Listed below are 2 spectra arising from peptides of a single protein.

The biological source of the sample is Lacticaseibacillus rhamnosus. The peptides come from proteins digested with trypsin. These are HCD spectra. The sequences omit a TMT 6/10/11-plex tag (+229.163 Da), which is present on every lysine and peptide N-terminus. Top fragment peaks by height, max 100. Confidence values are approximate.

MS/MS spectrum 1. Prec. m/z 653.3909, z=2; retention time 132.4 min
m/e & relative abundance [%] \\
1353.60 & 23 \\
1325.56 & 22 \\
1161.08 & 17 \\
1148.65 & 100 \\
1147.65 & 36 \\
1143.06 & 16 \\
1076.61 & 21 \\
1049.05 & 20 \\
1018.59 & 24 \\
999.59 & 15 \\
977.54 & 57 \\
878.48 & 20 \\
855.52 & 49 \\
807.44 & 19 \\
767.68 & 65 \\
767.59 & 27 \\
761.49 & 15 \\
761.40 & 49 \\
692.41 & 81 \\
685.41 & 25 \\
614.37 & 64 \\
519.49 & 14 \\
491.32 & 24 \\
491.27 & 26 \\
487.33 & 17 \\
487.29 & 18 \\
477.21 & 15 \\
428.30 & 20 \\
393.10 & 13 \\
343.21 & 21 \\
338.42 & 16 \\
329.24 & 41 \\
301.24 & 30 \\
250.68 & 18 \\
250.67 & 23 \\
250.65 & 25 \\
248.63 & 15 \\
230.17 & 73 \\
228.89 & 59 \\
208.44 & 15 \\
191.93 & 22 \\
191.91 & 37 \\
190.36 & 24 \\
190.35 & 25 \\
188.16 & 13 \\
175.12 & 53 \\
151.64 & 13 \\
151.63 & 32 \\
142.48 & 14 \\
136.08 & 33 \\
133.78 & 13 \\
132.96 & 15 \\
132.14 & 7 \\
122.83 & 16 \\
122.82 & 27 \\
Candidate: VVADALGYLR
Estimated confidence: 99%
Alternatives: none
Interpreted peaks: 692.41 = y(6), 230.17 = cleaved tag, 614.37 = b(4), 977.54 = y(9), 175.12 = y(1), 855.52 = b(7), 329.24 = b(1), 136.08 = imm. Y, 301.24 = a(1), 685.41 = b(5), 1018.59 = b(8), 878.48 = y(8), 428.30 = b(2), 807.44 = y(7)

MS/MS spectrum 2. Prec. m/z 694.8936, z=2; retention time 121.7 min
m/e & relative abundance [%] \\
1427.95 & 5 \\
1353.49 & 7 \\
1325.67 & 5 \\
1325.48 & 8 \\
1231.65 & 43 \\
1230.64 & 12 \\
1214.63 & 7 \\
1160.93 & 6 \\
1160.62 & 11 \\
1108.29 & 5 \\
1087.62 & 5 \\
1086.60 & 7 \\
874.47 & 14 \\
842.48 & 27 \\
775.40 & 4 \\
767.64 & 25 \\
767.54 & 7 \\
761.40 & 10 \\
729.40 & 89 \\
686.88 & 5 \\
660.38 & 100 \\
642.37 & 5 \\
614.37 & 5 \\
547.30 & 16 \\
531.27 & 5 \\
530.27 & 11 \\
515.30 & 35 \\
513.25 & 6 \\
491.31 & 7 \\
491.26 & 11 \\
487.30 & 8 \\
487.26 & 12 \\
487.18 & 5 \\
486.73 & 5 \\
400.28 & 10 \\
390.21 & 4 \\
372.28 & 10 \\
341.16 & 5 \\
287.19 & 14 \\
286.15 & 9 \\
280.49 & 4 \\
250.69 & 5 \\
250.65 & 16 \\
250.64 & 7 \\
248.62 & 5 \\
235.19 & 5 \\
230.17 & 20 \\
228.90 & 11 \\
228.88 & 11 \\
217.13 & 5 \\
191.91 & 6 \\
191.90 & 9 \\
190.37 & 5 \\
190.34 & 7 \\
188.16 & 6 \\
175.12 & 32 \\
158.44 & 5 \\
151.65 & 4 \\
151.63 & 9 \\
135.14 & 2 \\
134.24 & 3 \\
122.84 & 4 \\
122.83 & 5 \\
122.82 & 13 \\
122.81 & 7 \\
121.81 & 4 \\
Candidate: GIDVDLPFQR
Estimated confidence: 99%
Alternatives: none
Interpreted peaks: 660.38 = y(5), 729.40 = b(5), 515.30 = b(3), 175.12 = y(1), 842.48 = b(6), 230.17 = cleaved tag, 547.30 = y(4), 287.19 = b(1), 874.47 = y(7), 530.27 = y(4)-NH3, 400.28 = b(2), 372.28 = a(2), 286.15 = y(2)-NH3, 487.30 = a(3), 1086.60 = b(8), 614.37 = b(4), 775.40 = y(6)

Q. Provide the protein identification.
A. Aspartate--tRNA ligase (aspS, A0AAP7KKA4).

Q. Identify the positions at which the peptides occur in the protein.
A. GIDVDLPFQR (266-275), VVADALGYLR (400-409).

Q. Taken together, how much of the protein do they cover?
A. Coverage by residue: 20 of 601 (3%).